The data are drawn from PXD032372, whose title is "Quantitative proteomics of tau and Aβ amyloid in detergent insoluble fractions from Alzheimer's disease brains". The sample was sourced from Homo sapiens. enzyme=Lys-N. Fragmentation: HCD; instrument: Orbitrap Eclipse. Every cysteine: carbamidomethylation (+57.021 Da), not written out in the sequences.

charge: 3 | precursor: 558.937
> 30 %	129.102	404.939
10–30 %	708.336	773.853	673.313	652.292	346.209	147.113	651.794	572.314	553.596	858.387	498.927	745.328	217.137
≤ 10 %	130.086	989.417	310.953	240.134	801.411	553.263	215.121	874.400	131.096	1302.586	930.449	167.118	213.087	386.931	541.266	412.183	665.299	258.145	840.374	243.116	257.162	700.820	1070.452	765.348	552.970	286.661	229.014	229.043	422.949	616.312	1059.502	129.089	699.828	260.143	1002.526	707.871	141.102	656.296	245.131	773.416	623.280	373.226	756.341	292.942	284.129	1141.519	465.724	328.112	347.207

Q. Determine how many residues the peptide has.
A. Peptide length = 15 residues.

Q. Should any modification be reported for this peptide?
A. No, none to report.

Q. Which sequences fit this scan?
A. KMLGGEEEKDPDAQK (confidence 99%)

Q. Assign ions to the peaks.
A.
y1-H2O 129.102
y1-NH3 130.086
y1 147.113
b2-NH3 243.116
y2-H2O 257.162
y2-NH3 258.145
b2 260.143
internal DPD 328.112
y3 346.209
b3 373.226
internal PDAQ 412.183
y8++ 465.724
y5-NH3 541.266
precursor-NH3+++ 553.263
precursor-NH3+++ M+1 553.596
b6 616.312
y11++ 623.280
y12++ 651.794
y12++ M+1 652.292
y6-NH3 656.296
b12++ 665.299
y6 673.313
y13-NH3++ 699.828
b13++ 700.820
y13++ 708.336
b14-NH3++ 756.341
y14-NH3++ 765.348
y14++ 773.853
y7 801.411
b8 874.400
y8 930.449
y9 1059.502
y12 1302.586

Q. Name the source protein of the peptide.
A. Complexin-2 (CPLX2, Q6PUV4), residues 18 to 32.

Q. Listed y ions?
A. y1, y3, y6, y7, y8, y9, y11, y12, y13 and y14.